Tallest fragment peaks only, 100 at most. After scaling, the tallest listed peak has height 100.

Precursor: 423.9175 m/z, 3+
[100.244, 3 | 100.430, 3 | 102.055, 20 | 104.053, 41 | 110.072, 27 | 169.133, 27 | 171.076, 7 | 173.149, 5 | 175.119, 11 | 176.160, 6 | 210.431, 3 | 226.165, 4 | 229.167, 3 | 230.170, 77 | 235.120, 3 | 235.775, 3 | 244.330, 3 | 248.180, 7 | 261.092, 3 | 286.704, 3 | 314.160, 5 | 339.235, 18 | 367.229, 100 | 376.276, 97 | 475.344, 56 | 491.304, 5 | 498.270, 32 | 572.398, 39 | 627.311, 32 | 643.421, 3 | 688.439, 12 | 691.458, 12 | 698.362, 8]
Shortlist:
1. [TMT6plex]-HMEAPVK[TMT6plex] - almost certain, 98%
Mods: a TMT 6/10/11-plex tag on the N-terminus and a TMT 6/10/11-plex tag on K7
Chemical formula: C51[13C]8H98N12[15N]2O14S
Monoisotopic mass: 1268.7317 Da
Cleavages seen: 6 of 6
Protein match: Mitogen-activated protein kinase kinase kinase 20 (MAP3K20, Q9NYL2)
Precursor neutral mass: 1268.731 Da
Termini: one end was not made by the enzyme
Order not shown by the fragments: none
Marked peaks:
- 102.055: immonium E
- 104.053: immonium M
- 110.072: immonium H
- 230.170: tag ion
- 261.092: ME internal
- 286.704: y3++
- 314.160: b3++
- 339.235: a1
- 367.229: b1
- 376.276: y1
- 475.344: y2
- 498.270: b2
- 572.398: y3
- 627.311: b3

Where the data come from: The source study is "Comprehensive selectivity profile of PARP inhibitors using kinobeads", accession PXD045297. Sample organism: Homo sapiens. Conditions of this sample: material: lysate mix of HEK293, K-562, HepG2 cells and placenta; method: kinobeads pull-down, TMT labelled. The proteins underwent trypsin digestion.